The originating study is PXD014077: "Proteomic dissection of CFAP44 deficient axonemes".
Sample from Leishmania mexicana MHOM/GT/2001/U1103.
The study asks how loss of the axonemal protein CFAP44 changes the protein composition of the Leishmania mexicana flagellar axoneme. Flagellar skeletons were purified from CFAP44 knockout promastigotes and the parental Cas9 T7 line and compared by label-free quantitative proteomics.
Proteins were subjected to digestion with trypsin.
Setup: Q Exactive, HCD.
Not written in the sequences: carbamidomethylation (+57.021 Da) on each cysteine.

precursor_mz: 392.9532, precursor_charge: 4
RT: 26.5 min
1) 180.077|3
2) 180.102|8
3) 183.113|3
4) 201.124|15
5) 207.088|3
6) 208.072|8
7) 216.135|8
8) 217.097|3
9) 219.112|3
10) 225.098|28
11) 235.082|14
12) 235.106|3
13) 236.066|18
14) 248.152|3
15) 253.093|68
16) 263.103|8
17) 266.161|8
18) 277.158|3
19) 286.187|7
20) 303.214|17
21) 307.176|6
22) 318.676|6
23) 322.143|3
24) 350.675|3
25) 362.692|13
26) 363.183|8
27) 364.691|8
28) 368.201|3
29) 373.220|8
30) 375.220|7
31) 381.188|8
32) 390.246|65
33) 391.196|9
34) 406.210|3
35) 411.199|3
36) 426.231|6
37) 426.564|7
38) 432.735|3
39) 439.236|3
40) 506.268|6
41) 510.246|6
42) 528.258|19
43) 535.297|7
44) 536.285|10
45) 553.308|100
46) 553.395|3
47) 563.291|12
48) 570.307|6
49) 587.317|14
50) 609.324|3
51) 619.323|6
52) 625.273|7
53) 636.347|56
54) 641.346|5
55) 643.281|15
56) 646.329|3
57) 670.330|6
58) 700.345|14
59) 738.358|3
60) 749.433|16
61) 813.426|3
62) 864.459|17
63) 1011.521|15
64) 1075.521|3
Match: IDHKFDLM(+15.99)YSKR
Confidence: high
Also possible: none found
Mods: oxidation on M8
Molecular formula: C70H109N19O20S
Theoretical neutral mass: 1567.7817 Da
Precursor mass error: +1.3 ppm
Intensity explained: 54%
Peak assignments:
mz,ion
303.214,y2
390.246,y3
553.308,y4
277.158,y4^2
700.345,y5
350.675,y5^2
813.426,y6
1075.521,y8
641.346,b5
286.187,y2-NH3
373.220,y3-NH3
535.297,y4-H2O
536.285,y4-NH3
636.347,y5-CH4SO
318.676,y5-CH4SO^2
749.433,y6-CH4SO
864.459,y7-CH4SO
1011.521,y8-CH4SO
738.358,b6-H2O
201.124,a2
381.188,internal-DHK
391.196,internal-KFD
528.258,internal-DHKF